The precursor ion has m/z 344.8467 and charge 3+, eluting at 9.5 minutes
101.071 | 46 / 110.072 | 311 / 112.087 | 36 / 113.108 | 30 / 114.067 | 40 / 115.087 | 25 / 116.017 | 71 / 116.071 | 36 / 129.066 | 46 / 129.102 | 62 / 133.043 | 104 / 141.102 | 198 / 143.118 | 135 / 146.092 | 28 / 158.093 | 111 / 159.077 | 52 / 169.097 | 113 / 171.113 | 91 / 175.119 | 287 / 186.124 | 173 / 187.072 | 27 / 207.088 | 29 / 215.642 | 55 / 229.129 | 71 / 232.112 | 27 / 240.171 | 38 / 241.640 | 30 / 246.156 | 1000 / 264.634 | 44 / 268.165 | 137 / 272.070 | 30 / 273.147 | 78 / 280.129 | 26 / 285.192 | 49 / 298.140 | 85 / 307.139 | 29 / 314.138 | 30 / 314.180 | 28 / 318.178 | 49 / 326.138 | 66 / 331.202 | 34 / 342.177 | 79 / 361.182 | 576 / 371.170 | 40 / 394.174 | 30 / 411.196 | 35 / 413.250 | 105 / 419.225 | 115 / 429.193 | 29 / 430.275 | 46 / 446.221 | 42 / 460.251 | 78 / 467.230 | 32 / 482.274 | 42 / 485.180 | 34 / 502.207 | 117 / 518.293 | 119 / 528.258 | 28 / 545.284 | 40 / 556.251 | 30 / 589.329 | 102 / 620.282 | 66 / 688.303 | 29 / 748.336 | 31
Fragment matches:
  246.16 y2
  361.18 y3
  175.12 y1
  268.17 b2-NH3
  158.09 y1-NH3
  413.25 b3
  133.04 immonium C(cam)
  460.25 y4
  229.13 y2-NH3
  620.28 y5
  159.08 DA-CO internal
  285.19 b2
  101.07 immonium Q
  112.09 immonium R-NH3
  467.23 y7^2
  748.34 y6
  556.25 b4-NH3
  314.18 K(+57.02)Q internal
  187.07 DA internal
Ranking:
1. VK(+57.02)QC(+57.02)VDAR (0.85)
Elemental formula: C41H73N15O14S | Calculated monoisotopic mass: 1031.5182 Da | Share of listed intensity explained: 49% | Precursor neutral mass: 1031.518 Da

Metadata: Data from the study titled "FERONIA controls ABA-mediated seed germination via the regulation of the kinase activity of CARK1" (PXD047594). The material is from Arabidopsis thaliana. Sample details: material: immunoprecipitated protein; extract: immunoprecipitation, tryptic digest. Digestion was done with trypsin. Precursors were fragmented using HCD; instrument: Q Exactive HF.